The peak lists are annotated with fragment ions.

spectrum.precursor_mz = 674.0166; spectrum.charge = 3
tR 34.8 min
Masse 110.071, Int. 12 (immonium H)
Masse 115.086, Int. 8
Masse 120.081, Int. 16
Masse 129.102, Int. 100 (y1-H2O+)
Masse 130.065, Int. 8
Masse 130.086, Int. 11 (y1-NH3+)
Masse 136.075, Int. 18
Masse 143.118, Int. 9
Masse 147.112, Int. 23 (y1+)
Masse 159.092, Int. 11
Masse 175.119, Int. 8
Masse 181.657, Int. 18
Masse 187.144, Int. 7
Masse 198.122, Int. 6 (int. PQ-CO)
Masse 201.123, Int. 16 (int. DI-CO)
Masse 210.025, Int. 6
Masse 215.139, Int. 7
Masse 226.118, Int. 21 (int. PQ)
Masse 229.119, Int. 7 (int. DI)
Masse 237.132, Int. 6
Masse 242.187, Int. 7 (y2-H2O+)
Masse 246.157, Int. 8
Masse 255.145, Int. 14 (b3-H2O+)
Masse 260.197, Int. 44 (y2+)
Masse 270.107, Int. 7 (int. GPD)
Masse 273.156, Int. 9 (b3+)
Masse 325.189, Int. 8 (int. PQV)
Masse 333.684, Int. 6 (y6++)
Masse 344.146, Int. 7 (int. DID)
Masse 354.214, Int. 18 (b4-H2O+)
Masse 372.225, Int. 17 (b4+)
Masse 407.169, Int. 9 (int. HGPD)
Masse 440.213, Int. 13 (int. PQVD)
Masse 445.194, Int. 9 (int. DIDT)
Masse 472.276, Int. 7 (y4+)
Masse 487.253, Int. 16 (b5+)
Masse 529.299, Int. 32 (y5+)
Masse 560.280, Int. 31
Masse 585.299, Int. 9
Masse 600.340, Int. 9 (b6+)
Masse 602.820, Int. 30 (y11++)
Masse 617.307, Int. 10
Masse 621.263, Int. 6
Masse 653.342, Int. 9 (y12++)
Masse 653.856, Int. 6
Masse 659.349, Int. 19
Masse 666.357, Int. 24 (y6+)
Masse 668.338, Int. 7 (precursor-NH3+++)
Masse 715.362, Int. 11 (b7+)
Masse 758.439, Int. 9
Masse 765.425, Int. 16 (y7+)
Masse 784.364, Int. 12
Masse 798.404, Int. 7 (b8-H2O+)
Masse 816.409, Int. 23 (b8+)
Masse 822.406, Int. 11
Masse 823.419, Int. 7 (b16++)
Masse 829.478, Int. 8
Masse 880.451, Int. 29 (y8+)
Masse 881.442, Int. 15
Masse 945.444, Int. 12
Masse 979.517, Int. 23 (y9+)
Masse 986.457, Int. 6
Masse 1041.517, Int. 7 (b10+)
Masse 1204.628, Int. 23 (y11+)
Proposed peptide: GSKVDIDTPQVDVHGPDLK 0.99
Mods: none
Formula: C87H142N24O31
Precursor error: +0.3 ppm
Share of listed intensity explained: 69%
Bonds covered: 15 of 18
Protein match: AHNAK nucleoprotein (Ahnak, E9Q616)
Position in protein: 729-747

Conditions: The sample was sourced from Mus musculus. Conditions of this sample: material: keratinocytes; genotype: Cre-inducible TurboID-MAP3K1 transgenic. Proteolysis: trypsin. The spectra come from Orbitrap Eclipse, and fragmentation was by HCD.